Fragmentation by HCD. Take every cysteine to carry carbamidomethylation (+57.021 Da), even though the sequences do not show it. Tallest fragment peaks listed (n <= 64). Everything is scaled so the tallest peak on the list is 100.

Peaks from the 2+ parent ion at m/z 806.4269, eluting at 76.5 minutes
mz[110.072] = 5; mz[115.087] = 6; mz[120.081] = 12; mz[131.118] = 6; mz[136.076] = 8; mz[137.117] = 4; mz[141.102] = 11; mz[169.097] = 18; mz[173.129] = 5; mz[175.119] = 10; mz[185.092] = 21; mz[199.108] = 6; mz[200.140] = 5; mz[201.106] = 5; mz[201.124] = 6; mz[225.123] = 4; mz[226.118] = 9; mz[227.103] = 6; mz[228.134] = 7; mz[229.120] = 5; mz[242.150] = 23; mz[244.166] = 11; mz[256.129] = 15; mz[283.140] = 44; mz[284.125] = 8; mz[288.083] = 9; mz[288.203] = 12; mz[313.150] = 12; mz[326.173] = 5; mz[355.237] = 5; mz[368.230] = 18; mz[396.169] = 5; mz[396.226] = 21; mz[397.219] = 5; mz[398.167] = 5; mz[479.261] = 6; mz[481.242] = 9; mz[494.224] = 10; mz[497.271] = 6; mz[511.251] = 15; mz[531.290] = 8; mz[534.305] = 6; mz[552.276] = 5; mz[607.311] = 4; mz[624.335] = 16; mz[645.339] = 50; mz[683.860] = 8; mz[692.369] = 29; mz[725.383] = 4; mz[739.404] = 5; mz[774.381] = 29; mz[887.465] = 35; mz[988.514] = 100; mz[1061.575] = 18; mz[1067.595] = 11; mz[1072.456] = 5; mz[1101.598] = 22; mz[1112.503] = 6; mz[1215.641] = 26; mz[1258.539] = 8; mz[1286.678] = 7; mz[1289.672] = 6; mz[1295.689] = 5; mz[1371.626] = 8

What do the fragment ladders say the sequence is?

Charge 2+ and m/z 806.4269 put the neutral mass of the precursor at 1610.839 Da.

y ladder, read from the C-terminal end, beginning with water plus a proton (19.018):
y1 175.119: +156.101 = R
y2 288.203: +113.084 = L/I
y 645.339: +357.136 = residues left unassigned
y 774.381: +129.042 = E
y 887.465: +113.084 = L/I
y 988.514: +101.049 = T
y 1101.598: +113.084 = L/I
y 1215.641: +114.043 = N
y 1286.678: +71.037 = A
Remainder from the last y ion to MH+: 325.17 = residues left unassigned

The b series is read from the N-terminus and starts from a proton (1.007):
b2 229.120: +228.113 = a gap consistent with D + L/I, or E + V, or M + P
b3 326.173: +97.053 = P
b5 511.251: +185.078 = a gap consistent with A + N, or G + Q
b6 624.335: +113.084 = L/I
b7 725.383: +101.048 = T

The steps fix [228.113 Da]PANLTLE[357.136 Da]LR, where a mass stands for residues that they leave open. Read L as L or I.

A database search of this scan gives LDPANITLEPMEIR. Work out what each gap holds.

- LD: calculated 228.111, observed 228.113
- PME: calculated 357.136, observed 357.136
Its calculated mass is 1610.834 Da, and the precursor gives 1610.839.

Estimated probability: 0.99
Ion assignments: y1 at 175.119, y2 at 288.203, y5 at 645.339, y6 at 774.381, y7 at 887.465, y8 at 988.514, y9 at 1101.598, y10 at 1215.641, y11 at 1286.678, y12++ at 692.369, b2 at 229.120, b3 at 326.173, b5 at 511.251, b6 at 624.335, b7 at 725.383, y12-NH3++ at 683.860, b5-NH3 at 494.224, b6-NH3 at 607.311, a2 at 201.124, PA-CO internal at 141.102, PA internal at 169.097, EP-CO internal at 199.108, NI-CO internal at 200.140, EP internal at 227.103, NI internal at 228.134, PAN internal at 283.140, DPA internal at 284.125, PANI internal at 396.226, DPAN internal at 398.167, PANIT internal at 497.271